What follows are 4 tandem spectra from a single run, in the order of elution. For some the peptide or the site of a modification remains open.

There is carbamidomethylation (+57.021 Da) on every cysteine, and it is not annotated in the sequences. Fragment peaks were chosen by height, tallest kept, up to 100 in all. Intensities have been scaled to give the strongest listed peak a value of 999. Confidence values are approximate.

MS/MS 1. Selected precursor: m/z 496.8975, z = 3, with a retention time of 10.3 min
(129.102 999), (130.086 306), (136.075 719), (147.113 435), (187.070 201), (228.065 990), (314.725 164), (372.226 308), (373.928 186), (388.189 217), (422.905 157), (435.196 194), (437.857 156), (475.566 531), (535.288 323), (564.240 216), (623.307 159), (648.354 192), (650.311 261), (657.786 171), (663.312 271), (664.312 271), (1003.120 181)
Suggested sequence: YDREM[+15.9949]KDYGPAK [0.98]
Formula: C64H97N17O22S | Backbone bonds with an ion: 7 of 11 | Residues whose order the peaks leave open: D2-R3, M5-K6, G9-A11
Marked peaks: y1-H2O at 129.102, y1-NH3 at 130.086, imm Y at 136.075, y1 at 147.113, y4 at 372.226, b3 at 435.196, p-CH4SO+++ at 475.566, y5 at 535.288, b4 at 564.240, y6 at 650.311, y11++ at 663.312

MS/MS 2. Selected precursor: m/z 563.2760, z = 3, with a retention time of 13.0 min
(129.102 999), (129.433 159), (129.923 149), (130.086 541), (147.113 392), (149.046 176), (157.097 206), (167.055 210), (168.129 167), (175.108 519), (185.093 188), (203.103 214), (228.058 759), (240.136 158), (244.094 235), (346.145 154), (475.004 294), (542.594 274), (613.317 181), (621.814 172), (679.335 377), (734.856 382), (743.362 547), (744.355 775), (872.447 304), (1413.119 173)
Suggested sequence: TTQDQLEKPQNEEK [0.90]
Formula: C69H114N20O29 | Backbone bonds with an ion: 6 of 13 | Residues whose order the peaks leave open: Q5-E7, P9-E13
Marked peaks: y1-H2O at 129.102, y1-NH3 at 130.086, y1 at 147.113, a2 at 175.108, b2-H2O at 185.093, b2 at 203.103, QD internal at 244.094, y10++ at 621.814, y11++ at 679.335, y12-NH3++ at 734.856, y12++ at 743.362, y6 at 744.355, y7 at 872.447

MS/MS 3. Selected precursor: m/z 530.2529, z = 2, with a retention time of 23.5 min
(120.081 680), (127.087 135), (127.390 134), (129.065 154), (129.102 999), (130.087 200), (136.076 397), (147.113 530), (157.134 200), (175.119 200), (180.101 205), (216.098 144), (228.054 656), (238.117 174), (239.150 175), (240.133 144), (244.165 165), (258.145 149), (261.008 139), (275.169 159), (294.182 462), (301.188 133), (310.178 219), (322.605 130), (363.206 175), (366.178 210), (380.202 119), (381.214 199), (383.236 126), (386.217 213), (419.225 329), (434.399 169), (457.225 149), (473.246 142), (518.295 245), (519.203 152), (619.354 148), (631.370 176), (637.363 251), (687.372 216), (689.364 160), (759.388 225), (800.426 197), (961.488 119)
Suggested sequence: unknown

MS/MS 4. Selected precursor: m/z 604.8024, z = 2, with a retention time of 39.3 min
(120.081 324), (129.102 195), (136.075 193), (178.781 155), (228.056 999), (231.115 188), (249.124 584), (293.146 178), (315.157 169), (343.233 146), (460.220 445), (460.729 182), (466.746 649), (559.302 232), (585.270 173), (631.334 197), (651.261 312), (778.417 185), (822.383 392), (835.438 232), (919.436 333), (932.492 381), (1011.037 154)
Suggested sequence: EFPGFLENQK [0.90]
Formula: C56H81N13O17 | Backbone bonds with an ion: 3 of 9 | Residues whose order the peaks leave open: E1-F2, F5-K10
Marked peaks: imm F at 120.081, y1-H2O at 129.102, a2 at 249.124, y8++ at 466.746, y6 at 778.417, y7 at 835.438, y8 at 932.492

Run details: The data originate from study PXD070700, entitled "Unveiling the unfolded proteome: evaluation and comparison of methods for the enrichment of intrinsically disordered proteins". Organism of origin: Homo sapiens. Experimental condition: strain: MDA-MB-231; material: cells; health: breast adenocarcinoma; medium: DMEM with 10% fetal bovine serum; extract: perchloric acid extraction (5%). Protein cleavage by trypsin. The peptide ions were fragmented by HCD; the mass spectrometer was Orbitrap Exploris 240.